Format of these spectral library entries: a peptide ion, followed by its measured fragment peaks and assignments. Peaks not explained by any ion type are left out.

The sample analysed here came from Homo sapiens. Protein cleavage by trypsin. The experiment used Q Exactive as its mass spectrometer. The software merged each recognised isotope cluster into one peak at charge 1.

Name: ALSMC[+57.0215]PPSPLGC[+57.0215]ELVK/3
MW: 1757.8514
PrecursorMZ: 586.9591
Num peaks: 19
129.102 56 y(1)-H2O
130.086 25 y(1)-NH3
133.043 47 immonium C(cam)
147.113 50 y(1)
157.133 100 a(2)
185.128 38 b(2)
228.170 19 y(2)-H2O
246.182 44 y(2)
254.150 21 b(3)-H2O
264.134 16 int PPS-H2O
272.162 19 b(3)
282.146 28 int PPS
342.203 79 int ELV
359.266 35 y(3)
458.253 22 y(8)++
460.189 16 int LGC[+57.0215]E
705.361 44 y(6)
915.497 56 y(8)
1196.638 52 y(11)
Probability correct: 0.99

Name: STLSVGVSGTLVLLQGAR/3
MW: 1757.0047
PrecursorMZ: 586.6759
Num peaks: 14
161.092 15 a(2)
171.076 9 b(2)-H2O
175.119 15 y(1)
189.086 25 b(2)
244.128 10 int SVG
284.161 16 b(3)-H2O
303.178 43 y(3)
371.192 29 b(4)-H2O
431.235 50 y(4)
544.318 85 y(5)
657.401 100 y(6)
756.467 58 y(7)
869.560 23 y(8)
1114.655 12 y(11)
Probability correct: 0.99